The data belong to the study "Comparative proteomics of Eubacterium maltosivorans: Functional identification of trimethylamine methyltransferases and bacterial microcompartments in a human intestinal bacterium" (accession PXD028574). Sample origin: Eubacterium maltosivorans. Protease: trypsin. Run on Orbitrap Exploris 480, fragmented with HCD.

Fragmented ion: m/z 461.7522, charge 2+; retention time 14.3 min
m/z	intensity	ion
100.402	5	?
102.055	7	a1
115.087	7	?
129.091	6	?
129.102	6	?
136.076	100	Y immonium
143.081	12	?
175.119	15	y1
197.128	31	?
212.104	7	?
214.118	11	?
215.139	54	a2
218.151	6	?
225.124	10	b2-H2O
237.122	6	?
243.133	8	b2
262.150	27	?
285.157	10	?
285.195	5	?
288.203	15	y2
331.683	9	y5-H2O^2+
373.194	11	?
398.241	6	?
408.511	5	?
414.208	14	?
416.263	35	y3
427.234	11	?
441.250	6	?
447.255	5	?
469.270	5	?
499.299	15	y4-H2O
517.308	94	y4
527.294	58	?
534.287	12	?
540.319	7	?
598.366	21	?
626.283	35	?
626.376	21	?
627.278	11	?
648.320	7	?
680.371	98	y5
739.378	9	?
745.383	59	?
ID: ELYTQIR
Match probability: 98%
Mods: none | Elemental formula: C41H67N11O13 | Bonds covered: 5 of 6 | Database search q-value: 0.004 | Taxon: Eubacterium maltosivorans | Measured neutral mass: 921.490 Da | Residues whose order the peaks leave open: E1-L2
Probably mixed in: AAAVNIVPNSTGAAK/3 at m/z 461.92, with b2 143.081, b3 214.118, y2 218.151, y5 447.255, y6 534.287, y8 745.383